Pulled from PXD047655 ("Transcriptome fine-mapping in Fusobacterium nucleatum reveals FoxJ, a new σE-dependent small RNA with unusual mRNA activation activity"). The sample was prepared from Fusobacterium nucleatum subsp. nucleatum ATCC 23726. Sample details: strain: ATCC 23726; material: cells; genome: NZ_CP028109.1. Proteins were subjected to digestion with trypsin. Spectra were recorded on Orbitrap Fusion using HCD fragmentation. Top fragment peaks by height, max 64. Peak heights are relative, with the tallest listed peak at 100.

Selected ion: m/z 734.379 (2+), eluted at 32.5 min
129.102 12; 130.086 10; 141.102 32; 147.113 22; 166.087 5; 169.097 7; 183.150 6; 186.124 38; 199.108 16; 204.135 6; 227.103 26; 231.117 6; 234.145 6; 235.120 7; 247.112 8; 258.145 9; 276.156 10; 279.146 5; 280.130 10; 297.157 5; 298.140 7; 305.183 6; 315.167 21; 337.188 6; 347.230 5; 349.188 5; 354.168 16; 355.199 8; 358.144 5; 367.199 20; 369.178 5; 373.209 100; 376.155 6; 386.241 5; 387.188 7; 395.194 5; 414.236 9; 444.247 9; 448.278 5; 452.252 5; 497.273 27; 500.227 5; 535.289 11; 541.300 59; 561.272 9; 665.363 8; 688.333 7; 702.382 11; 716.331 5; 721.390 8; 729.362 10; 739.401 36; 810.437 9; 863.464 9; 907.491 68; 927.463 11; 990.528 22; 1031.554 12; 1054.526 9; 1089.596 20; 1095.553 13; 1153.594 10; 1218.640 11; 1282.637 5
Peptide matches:
#1 [Carbamidomethyl]-KEVM[Oxidation]PAPTPAPEK 75%
#2 K[Carbamidomethyl]EVM[Oxidation]PAPTPAPEK 15%
The doubt is over which residue is modified.
From protein: Major outer membrane protein (HMPREF0397_1003, D5RCR8); Residues: 21-33; Taxon: Fusobacterium nucleatum; Observed mass: 1466.743 Da
Annotation, assuming the first: 147.113: y1 +K, 276.156: y2 +E, 373.209: y3 +P, 444.247: y4 +A, 541.300: y5 +P, 739.401: y7 +PT, 810.437: y8 +A, 907.491: y9 +P, 1054.526: y10 +M[Oxidation], 1153.594: y11 +V, 1282.637: y12 +E, 186.124: b1 +[Carbamidomethyl]-K, 315.167: b2 +E, 414.236: b3 +V, 561.272: b4 +M[Oxidation], 729.362: b6 +PA, 927.463: b8 +PT, 1095.553: b10 +PA, 129.102: y1-H2O, 130.086: y1-NH3, 258.145: y2-H2O, 355.199: y3-H2O, 721.390: y7-H2O, 990.528: y10-CH4SO, 1089.596: y11-CH4SO, 1218.640: y12-CH4SO, 297.157: b2-H2O, 298.140: b2-NH3, 497.273: b4-CH4SO, 665.363: b6-CH4SO, 863.464: b8-CH4SO, 1031.554: b10-CH4SO, 386.241: a3, 702.382: precursor-CH4SO²⁺, 141.102: internal-PA-CO, 169.097: internal-PA, 199.108: internal-PT, 227.103: internal-PE, 247.112: internal-VM[Oxidation], 358.144: internal-EVM[Oxidation]-H2O, 367.199: internal-PAPT, 376.155: internal-EVM[Oxidation], 395.194: internal-PAPE, 535.289: internal-PAPTPA